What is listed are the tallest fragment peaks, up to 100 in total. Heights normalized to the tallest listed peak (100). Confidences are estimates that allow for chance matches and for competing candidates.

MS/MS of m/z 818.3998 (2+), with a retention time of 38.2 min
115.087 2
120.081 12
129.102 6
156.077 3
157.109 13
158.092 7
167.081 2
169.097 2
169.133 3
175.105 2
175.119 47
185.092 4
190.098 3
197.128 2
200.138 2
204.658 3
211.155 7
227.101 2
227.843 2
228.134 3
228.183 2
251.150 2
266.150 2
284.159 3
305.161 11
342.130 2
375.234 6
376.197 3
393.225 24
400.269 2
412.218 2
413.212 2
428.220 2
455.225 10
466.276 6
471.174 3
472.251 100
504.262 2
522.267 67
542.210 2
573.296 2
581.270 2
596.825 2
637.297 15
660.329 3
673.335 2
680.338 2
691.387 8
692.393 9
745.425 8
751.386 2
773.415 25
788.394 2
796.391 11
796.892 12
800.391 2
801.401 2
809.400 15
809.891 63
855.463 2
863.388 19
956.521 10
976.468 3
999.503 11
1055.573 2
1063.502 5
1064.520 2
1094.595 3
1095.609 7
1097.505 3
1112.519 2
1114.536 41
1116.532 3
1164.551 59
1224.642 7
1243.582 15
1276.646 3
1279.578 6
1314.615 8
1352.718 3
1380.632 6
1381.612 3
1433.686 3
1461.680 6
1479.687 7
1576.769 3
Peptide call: RVTDTSIPEDEAFR
Certainty: confident
PTMs: none
Elemental formula: C69H110N20O26
Monoisotopic mass: 1634.7900 Da
Intensity explained: 77%
Cleavages seen: 12 of 13
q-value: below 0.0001
Source protein: Deoxyhypusine synthase family protein (MXAN_1678, Q1DBP3)
Location: 114-127
Precursor neutral mass: 1634.785 Da
Fragment annotation:
m/z 120.081: immonium F
m/z 157.109: y1-H2O
m/z 158.092: y1-NH3
m/z 175.119: y1
m/z 227.101: PE internal
m/z 228.183: a2
m/z 305.161: y2-NH3
m/z 342.130: PED internal
m/z 376.197: y3-NH3
m/z 393.225: y3
m/z 455.225: b4-NH3
m/z 471.174: PEDE internal
m/z 472.251: b4
m/z 504.262: y4-H2O
m/z 522.267: y4
m/z 542.210: PEDEA internal
m/z 573.296: b5
m/z 637.297: y5
m/z 660.329: b6
m/z 773.415: b7
m/z 809.400: precursor-H2O^2+
m/z 809.891: precursor-NH3^2+
m/z 863.388: y7
m/z 976.468: y8
m/z 999.503: b9
m/z 1063.502: y9
m/z 1097.505: b10-NH3
m/z 1114.536: b10
m/z 1164.551: y10
m/z 1243.582: b11
m/z 1279.578: y11
m/z 1314.615: b12
m/z 1380.632: y12
m/z 1433.686: a13
m/z 1461.680: b13
m/z 1479.687: y13

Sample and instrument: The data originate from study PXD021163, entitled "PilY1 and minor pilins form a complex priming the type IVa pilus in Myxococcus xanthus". Sample species: Myxococcus xanthus DK 1622. Recorded for this sample: strain: DK1622 derivative. Enzyme: trypsin. Instrument used: Q Exactive.